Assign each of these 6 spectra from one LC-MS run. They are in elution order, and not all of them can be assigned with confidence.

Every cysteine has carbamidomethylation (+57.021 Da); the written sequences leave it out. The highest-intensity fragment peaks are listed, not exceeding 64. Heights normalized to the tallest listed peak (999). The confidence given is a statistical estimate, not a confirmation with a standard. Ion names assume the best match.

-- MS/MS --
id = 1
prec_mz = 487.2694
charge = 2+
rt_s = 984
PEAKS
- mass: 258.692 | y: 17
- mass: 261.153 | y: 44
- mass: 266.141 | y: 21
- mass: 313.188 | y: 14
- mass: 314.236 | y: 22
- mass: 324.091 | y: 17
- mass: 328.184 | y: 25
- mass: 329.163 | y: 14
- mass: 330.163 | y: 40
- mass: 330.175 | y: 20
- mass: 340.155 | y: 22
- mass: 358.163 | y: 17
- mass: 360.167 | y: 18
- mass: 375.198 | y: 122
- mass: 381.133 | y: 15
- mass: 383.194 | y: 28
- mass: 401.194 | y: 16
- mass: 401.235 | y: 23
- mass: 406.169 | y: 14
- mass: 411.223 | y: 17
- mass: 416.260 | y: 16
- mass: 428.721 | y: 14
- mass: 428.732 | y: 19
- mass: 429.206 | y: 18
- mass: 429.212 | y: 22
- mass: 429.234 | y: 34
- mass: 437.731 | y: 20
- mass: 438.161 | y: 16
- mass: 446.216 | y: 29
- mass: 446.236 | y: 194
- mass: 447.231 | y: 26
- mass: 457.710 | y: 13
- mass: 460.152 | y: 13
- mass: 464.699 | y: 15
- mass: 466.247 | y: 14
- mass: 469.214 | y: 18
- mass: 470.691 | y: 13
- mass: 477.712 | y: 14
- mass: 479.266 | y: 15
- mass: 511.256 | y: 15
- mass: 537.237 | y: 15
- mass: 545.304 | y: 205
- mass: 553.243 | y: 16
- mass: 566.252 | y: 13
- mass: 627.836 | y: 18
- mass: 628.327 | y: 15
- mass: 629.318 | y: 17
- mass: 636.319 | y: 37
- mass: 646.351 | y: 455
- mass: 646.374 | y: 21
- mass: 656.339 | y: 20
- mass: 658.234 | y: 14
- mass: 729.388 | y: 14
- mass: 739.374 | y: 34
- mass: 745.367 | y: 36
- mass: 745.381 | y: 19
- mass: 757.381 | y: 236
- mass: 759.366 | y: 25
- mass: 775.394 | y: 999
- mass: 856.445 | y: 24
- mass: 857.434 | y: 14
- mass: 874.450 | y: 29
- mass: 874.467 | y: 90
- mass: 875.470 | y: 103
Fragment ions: no assignments
What it could be: unassigned

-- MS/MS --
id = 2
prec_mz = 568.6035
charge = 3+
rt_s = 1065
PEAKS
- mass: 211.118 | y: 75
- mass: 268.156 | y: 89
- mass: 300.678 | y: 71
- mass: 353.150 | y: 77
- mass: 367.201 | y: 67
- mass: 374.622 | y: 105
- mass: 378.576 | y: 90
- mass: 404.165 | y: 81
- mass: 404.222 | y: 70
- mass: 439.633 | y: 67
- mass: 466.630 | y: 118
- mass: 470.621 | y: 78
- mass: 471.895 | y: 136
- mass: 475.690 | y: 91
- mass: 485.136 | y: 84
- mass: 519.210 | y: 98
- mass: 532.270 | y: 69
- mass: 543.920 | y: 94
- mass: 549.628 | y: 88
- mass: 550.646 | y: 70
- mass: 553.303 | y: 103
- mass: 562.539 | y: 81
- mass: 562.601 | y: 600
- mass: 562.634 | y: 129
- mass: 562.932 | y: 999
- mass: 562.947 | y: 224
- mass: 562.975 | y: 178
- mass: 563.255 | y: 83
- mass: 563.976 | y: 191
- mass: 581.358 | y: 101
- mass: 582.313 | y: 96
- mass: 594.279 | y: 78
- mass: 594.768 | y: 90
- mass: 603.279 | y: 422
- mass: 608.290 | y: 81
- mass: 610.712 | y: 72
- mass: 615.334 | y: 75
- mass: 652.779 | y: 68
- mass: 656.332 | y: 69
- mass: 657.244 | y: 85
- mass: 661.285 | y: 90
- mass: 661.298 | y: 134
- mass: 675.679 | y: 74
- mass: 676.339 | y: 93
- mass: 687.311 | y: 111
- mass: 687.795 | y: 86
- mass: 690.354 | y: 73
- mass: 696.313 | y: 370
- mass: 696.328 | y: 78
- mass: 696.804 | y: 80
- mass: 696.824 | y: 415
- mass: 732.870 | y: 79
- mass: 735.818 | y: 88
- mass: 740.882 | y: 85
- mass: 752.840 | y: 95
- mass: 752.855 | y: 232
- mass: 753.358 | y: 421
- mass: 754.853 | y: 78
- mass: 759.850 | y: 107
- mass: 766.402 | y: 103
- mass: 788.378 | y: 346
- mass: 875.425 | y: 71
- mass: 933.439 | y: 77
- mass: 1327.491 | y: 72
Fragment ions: no assignments
What it could be: unknown

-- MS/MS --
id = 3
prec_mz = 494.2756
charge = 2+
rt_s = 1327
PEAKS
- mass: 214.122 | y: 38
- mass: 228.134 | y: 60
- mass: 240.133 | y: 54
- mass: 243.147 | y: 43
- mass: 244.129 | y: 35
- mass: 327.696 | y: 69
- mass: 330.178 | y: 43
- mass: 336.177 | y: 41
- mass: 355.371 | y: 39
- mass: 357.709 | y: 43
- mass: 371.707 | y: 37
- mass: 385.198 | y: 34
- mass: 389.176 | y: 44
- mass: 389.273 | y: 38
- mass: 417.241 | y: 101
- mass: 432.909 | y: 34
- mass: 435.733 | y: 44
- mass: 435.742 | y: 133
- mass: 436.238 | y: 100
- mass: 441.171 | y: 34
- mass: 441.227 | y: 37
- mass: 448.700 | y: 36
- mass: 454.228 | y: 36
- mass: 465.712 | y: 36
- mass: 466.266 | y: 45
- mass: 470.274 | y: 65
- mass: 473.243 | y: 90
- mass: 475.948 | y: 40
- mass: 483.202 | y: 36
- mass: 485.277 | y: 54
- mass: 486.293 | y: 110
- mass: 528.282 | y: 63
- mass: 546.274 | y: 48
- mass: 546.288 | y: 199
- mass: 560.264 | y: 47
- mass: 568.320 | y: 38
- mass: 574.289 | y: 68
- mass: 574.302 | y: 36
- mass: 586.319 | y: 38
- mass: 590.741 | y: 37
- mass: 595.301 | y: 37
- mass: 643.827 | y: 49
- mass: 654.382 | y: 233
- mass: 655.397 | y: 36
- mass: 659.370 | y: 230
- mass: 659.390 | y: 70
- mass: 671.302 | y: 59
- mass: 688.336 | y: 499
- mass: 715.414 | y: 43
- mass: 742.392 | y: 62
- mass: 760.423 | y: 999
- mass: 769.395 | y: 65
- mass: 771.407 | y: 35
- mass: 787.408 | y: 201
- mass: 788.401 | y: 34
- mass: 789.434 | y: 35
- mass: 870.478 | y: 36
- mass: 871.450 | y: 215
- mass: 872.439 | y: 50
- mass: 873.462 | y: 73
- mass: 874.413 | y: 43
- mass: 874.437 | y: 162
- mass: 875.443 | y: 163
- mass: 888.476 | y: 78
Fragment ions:
y5 417.241
y6 +E 546.288
y7 +L 659.370
y8 +T 760.423
y9 +Q 888.476
b2 +VQ 228.134
y6-H2O 528.282
y8-H2O++ 371.707
y9-NH3 871.450
y9-H2O++ 435.742
What it could be:
* VQTLEAAAGK	0.90
Chemical formula: C42H74N12O15 | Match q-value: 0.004

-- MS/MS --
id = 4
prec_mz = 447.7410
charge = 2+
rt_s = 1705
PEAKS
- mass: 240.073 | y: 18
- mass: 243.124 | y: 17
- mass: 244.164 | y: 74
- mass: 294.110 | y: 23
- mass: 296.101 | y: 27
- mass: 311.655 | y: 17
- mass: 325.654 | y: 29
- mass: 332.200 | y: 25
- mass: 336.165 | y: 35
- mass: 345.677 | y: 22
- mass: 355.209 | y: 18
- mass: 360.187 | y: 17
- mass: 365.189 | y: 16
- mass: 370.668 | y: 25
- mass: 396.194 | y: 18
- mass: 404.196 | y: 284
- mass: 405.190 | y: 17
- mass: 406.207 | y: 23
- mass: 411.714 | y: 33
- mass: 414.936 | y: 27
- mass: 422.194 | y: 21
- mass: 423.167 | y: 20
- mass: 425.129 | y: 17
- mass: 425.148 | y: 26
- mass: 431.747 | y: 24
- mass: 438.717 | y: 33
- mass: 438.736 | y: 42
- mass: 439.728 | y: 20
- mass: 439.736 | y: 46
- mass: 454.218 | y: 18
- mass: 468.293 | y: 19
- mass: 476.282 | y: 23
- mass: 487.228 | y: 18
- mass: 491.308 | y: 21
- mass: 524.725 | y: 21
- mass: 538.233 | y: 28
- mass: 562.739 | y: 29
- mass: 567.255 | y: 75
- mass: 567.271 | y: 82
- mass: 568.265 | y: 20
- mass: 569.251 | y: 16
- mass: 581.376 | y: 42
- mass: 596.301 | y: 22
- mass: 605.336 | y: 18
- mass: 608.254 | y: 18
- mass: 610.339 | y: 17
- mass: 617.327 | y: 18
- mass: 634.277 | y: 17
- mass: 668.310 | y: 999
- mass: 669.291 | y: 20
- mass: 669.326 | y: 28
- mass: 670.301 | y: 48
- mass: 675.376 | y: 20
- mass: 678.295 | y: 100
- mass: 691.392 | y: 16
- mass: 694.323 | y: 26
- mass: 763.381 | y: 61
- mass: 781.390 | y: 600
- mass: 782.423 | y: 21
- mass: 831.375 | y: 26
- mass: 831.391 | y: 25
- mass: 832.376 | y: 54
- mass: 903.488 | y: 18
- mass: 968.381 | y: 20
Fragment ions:
y2 +PK 244.164
y3 +C 404.196
y4 +Y 567.255
y5 +T 668.310
y6 +L 781.390
y5-H2O++ 325.654
y6-H2O 763.381
precursor-H2O++ 438.736
internal-TYC 425.148
internal-LTYC 538.233
What it could be:
* LLTYCPK	0.90
Chemical formula: C41H67N9O11S | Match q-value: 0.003

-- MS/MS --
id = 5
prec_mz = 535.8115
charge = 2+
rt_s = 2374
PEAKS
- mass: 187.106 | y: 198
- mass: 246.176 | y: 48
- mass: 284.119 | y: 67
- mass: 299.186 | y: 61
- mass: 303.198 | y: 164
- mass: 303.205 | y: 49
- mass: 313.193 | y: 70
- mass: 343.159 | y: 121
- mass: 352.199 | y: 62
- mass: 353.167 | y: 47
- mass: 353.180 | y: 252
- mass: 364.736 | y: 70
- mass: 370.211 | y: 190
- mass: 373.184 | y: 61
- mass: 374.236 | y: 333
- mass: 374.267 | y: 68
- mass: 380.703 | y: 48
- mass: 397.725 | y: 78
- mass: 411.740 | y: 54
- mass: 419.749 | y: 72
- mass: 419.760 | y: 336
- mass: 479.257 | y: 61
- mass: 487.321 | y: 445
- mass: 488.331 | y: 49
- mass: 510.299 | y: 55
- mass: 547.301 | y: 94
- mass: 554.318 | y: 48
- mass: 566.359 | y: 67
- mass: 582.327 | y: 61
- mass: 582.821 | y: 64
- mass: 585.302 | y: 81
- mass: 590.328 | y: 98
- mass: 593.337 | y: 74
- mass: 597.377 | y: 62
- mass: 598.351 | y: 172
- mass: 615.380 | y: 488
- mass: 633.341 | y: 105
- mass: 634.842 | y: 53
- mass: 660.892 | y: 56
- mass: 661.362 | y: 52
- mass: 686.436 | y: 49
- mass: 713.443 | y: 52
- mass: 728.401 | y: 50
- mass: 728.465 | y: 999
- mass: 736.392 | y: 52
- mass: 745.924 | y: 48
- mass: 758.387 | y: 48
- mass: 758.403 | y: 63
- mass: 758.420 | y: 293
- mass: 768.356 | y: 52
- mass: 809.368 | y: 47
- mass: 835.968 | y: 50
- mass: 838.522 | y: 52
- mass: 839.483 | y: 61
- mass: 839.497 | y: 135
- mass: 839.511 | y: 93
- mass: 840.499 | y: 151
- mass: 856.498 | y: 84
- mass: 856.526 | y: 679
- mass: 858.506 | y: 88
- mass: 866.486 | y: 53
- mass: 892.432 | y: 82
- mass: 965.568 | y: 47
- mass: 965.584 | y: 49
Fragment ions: no assignments
What it could be: unknown

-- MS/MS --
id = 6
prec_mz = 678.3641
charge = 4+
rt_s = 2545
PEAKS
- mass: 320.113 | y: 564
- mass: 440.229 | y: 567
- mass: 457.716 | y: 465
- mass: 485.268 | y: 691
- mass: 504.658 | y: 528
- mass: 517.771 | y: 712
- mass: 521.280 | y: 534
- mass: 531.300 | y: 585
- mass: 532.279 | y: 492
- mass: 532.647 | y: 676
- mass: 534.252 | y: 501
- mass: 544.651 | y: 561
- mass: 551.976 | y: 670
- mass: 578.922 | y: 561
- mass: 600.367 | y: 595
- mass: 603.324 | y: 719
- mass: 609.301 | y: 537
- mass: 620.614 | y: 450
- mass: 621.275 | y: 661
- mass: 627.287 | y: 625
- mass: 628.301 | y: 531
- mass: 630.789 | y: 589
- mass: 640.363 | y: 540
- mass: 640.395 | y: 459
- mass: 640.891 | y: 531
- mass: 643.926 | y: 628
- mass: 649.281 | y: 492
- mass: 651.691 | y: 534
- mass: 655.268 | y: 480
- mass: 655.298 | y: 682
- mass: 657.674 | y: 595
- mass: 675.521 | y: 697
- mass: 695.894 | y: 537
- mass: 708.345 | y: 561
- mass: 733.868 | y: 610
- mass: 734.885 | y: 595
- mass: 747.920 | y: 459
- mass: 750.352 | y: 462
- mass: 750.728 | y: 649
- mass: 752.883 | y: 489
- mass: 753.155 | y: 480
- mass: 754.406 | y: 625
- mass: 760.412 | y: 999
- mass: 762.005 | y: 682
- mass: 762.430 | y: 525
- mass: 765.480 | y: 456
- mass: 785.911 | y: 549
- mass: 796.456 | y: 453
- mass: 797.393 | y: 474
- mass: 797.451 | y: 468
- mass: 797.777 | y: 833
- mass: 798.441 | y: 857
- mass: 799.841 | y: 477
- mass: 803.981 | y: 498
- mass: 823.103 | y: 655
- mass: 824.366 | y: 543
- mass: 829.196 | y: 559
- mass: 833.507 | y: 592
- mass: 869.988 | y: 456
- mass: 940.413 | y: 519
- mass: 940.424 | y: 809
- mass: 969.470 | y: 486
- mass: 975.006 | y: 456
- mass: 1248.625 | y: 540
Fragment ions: no assignments
What it could be: no confident match

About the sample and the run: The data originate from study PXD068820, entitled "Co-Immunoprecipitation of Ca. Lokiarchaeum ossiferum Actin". Species of origin: Candidatus Lokiarchaeum ossiferum. Recorded for this sample: material: formaldehyde-crosslinked cell lysate; treatment: anti-Lokiactin antibody pull-down; extract: immunoprecipitation, on-bead digest. The proteins had been digested by trypsin. MS used: timsTOF HT.